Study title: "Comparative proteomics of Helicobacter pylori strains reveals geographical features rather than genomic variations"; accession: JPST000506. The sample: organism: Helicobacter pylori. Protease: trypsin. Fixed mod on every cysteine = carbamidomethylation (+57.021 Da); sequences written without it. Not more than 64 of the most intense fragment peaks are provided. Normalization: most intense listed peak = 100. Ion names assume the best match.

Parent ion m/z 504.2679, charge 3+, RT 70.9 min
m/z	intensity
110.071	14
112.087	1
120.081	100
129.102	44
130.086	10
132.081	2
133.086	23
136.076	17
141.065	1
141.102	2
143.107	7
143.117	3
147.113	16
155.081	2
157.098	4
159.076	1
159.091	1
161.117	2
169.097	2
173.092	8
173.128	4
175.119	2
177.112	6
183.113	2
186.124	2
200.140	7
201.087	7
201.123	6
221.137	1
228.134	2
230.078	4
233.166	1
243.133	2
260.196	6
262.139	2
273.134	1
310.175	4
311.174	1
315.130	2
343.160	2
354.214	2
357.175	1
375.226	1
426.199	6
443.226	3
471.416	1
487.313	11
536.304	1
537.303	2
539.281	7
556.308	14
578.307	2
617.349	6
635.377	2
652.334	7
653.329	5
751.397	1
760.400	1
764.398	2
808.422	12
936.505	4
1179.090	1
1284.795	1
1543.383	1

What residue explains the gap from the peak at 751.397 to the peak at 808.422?
The gap equals 57.025 and corresponds to glycine (G), which has a residue mass of 57.021.

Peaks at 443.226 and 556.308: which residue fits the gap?
The separation is 113.082, consistent with leucine or isoleucine (L/I) at residue mass 113.084.

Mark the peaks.
m/z 147.113: y1 +K
m/z 310.175: y2 +Y
m/z 537.303: y4 +NL
m/z 652.334: y5 +D
m/z 751.397: y6 +V
m/z 808.422: y7 +G
m/z 200.140: b2 +KA
m/z 443.226: b4 +EN
m/z 556.308: b5 +L
m/z 760.400: b7 +FG
m/z 129.102: y1-H2O
m/z 130.086: y1-NH3
m/z 183.113: b2-NH3
m/z 311.174: b3-H2O
m/z 426.199: b4-NH3
m/z 539.281: b5-NH3
m/z 157.098: internal-GV
m/z 173.092: internal-AE-CO
m/z 201.087: internal-AE
m/z 228.134: internal-NL
m/z 230.078: internal-DN
m/z 315.130: internal-AEN
m/z 343.160: internal-DNL
m/z 357.175: internal-ENL
m/z 120.081: F immonium
m/z 136.076: Y immonium

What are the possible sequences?
KAENLFGVDNLYK
ID confidence: 99%

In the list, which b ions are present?
b2, b4, b5 and b7.

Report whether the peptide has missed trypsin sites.
The chain stayed uncut after K1, which makes 1.